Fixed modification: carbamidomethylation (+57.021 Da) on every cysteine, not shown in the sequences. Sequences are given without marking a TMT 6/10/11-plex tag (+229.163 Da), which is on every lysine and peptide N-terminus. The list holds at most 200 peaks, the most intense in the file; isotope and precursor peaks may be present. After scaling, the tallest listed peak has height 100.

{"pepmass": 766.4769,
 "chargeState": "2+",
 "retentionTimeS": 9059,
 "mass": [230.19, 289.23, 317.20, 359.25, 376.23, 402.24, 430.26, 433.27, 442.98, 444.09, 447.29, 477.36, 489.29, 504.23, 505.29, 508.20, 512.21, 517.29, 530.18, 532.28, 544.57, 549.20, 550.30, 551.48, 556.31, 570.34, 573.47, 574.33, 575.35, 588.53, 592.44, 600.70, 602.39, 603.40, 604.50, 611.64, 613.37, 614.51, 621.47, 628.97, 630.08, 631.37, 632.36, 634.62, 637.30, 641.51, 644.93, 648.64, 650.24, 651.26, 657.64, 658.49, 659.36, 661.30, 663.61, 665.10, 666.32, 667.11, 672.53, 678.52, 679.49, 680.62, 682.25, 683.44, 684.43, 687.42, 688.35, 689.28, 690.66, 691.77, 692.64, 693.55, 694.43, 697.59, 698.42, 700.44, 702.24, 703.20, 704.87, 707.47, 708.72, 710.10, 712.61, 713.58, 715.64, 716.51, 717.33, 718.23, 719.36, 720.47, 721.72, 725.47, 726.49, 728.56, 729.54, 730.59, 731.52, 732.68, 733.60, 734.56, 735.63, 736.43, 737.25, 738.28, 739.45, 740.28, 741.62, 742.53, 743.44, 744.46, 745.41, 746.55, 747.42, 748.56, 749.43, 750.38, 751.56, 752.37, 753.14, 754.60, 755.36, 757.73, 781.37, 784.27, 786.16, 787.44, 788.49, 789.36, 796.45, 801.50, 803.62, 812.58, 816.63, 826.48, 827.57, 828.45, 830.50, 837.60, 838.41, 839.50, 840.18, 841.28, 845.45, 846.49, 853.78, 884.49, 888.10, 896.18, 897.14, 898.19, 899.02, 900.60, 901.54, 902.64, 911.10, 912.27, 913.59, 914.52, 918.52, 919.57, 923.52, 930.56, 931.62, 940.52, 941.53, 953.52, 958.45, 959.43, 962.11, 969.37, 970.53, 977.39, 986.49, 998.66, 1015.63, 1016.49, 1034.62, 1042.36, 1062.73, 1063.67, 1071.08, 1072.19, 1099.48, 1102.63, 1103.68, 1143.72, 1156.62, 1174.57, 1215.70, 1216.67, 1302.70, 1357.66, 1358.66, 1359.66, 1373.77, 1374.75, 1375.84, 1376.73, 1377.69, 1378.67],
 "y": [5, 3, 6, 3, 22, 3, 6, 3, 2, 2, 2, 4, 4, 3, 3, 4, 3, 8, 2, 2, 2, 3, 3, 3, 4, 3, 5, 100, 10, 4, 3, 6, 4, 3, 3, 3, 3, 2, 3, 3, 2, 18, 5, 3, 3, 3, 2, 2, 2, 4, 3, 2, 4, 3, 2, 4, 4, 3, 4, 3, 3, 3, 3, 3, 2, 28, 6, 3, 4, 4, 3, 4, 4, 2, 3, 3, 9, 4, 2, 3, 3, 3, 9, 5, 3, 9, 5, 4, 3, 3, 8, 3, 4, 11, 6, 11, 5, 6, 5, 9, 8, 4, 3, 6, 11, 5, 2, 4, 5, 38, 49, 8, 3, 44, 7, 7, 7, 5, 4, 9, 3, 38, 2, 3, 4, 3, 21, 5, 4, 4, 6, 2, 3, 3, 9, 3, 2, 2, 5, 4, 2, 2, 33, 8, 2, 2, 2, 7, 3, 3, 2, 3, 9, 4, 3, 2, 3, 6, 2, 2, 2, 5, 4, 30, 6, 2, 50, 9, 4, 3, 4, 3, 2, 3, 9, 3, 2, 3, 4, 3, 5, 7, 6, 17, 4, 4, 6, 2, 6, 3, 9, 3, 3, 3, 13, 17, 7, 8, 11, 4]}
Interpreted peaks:
ion	m/z
y1 +K	376.23
y2 +T	477.36
y3 +P	574.33
y4 +L	687.42
y5 +T	788.49
y6 +L	901.54
y7 +N	1015.63
y8 +S	1102.63
y9 +L	1215.70
b1 +S	317.20
b2 +L	430.26
b3 +S	517.29
b4 +N	631.37
b5 +L	744.46
b6 +T	845.45
b7 +L	958.45
b9 +PT	1156.62
b6-H2O	827.57
b7-H2O	940.52
a2	402.24
a3	489.29
precursor-H2O^2	757.73
y3 13C	575.35
b4 13C	632.36
y4 13C	688.35
y5 13C	789.36
b6 13C	846.49
y6 13C	902.64
b7 13C	959.43
y7 13C	1016.49
y8 13C	1103.68
y9 13C	1216.67
Candidate: SLSNLTLPTK
Reliability: 99%
Modified residues: only the fixed ones
Theoretical neutral mass: 1530.9387 Da
Backbone bonds with an ion: 9 of 9
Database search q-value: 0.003
Specificity: one end was not made by the enzyme

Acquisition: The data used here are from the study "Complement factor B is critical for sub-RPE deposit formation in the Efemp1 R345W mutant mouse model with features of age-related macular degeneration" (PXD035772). Sample origin: Mus musculus. Digestion of the proteins employed trypsin. Data were collected with CID fragmentation on Orbitrap Fusion Lumos. Fragments were measured at unit resolution, so match them within 0.5 m/z.